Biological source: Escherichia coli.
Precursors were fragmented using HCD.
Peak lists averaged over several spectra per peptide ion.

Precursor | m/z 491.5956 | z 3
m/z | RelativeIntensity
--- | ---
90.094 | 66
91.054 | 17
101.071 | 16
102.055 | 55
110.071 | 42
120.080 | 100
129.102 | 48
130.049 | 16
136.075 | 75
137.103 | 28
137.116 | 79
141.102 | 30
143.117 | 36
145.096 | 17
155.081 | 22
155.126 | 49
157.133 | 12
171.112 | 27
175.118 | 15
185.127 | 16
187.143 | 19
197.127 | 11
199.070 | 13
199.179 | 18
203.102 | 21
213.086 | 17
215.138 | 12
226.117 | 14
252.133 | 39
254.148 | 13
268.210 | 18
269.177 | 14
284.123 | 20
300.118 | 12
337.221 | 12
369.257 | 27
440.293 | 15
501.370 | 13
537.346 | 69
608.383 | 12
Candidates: {"VATEFSETAPATLK(+8)": "confident"}
Modified residues: a heavy SILAC label on K14
Elemental formula: C59[13C]6H105N13[15N]2O23
Calculated mass: 1471.7650 Da
Explained intensity: 44%
Bonds covered: 7 of 13
Organism: Escherichia coli
Stretches of unproven order: V1-A2, T3-T8
Peak assignments: 102.06 [Imm-E] | 120.08 [Imm-F] | 137.12 [y1-H2O] | 143.12 [a2] | 155.13 [y1] | 171.11 [b2] | 254.15 [b3-H2O] | 268.21 [y2] | 269.18 [y5++] | 369.26 [y3] | 440.29 [y4] | 537.35 [y5] | 608.38 [y6]